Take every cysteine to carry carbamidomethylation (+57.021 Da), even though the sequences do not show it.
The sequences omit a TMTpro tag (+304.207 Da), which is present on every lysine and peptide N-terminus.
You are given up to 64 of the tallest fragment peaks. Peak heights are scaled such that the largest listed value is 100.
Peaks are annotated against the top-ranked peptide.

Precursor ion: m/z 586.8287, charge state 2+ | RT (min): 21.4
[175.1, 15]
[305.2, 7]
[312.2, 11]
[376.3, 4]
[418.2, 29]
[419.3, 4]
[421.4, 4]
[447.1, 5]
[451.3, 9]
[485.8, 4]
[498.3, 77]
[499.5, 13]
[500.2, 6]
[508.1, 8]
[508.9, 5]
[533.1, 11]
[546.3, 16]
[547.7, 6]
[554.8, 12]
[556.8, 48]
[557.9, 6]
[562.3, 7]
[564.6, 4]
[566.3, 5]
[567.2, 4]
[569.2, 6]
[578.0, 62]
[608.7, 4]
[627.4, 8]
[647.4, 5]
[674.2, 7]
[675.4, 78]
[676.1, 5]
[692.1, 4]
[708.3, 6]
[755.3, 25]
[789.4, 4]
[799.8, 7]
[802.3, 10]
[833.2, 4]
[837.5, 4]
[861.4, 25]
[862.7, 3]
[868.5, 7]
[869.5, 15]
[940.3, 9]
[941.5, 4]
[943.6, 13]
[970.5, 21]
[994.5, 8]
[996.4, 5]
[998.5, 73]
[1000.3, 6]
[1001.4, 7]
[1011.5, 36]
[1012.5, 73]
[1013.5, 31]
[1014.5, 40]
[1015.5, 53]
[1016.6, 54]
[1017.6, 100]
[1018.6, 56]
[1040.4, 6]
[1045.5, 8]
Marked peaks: 175.1 (y1) | 498.3 (y4) | 755.3 (y6) | 418.2 (b1) | 675.4 (b3) | 941.5 (b5) | 998.5 (b6) | 647.4 (a3) | 970.5 (a6) | 578.0 (p-H2O 2+) | 419.3 (b1 isotope)
ID: LAWEHGR
Certainty: 0.65
Observed mass: 1171.643 Da

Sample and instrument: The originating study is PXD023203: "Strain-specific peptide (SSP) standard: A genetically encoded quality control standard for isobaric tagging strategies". Source species: Mus musculus. The sample: material: liver; mixed channels: liver from 8 mouse strains (129S1/SvImJ, A/J, C57BL/6J, CAST/EiJ, NOD/ShiLtJ, NZO/HlLtJ, PWK/PhJ, WSB/EiJ). Proteins were proteolysed with trypsin. Setup: Orbitrap Eclipse, CID. MS2 resolution: low (0.5 m/z tolerance).